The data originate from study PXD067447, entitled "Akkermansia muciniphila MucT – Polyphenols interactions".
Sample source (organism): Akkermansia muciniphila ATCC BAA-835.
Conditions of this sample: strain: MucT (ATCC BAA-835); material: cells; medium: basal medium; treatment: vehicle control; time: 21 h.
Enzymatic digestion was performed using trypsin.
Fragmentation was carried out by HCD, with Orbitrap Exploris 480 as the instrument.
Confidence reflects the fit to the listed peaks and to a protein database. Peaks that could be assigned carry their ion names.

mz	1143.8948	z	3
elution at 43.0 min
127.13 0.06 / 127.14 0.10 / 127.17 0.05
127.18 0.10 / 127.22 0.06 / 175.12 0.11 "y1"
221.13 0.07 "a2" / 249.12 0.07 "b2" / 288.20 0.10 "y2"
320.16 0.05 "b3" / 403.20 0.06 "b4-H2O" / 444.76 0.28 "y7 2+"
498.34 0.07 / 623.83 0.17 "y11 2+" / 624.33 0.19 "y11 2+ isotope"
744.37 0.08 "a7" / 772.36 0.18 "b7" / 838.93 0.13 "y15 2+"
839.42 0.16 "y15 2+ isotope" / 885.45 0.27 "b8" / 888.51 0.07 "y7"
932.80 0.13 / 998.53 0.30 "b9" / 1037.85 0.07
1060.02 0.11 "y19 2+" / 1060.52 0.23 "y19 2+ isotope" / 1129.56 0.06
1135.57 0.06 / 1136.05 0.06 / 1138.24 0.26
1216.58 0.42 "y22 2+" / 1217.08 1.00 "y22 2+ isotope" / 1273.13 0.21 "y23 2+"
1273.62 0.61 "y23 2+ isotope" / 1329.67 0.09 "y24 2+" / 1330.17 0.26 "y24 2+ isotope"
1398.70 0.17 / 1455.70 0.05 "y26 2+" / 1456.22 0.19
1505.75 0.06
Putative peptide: TFATVDHIIPTDNQAEPFADATADAMIRELR
Reliability: 0.90
Competing matches: none close
Calculated mass: 3428.6671 Da | Matched intensity: 78% | Bonds covered: 12 of 30 | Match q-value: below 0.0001 | Organism: Akkermansia muciniphila | Precursor neutral mass: 3428.663 Da